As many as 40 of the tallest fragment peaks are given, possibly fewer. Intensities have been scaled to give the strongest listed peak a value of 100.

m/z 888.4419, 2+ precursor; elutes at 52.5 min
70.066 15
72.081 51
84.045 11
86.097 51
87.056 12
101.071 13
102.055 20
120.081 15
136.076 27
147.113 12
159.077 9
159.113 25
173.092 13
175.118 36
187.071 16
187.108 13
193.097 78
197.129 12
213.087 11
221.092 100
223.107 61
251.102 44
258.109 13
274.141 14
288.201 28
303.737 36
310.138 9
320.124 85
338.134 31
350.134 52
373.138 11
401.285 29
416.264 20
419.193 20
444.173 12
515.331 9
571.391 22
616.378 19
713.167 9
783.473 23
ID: SYSVSSDGLTYTVQLR
Chance of being right: 0.90
Elemental formula: C77H122N20O28
Theoretical neutral mass: 1774.8737 Da
Error: -2.5 ppm
Matched intensity: 52%
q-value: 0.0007
Order not shown by the fragments: S1-Y2, V4-Y11
Annotation: 72.08 = imm V, 84.05 = imm Q-NH3, 86.10 = imm L/I, 101.07 = imm Q, 136.08 = imm Y, 159.11 = internal SV-CO, 175.12 = y1, 187.11 = internal SV, 223.11 = a2, 251.10 = b2, 274.14 = internal SVS, 288.20 = y2, 310.14 = a3, 320.12 = b3-H2O, 338.13 = b3, 416.26 = y3, 419.19 = b4-H2O, 515.33 = y4, 616.38 = y5

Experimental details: The sample analysed here came from Fructobacillus tropaeoli. The sample: strain: CRL 2034; material: cell-free extract; medium: MRSf; time: 24 h growth; extract: size-exclusion chromatography selenium peak fraction, trypsin digest. The enzyme used for digestion was trypsin. Fragmentation was carried out by HCD, with Q Exactive HF as the instrument.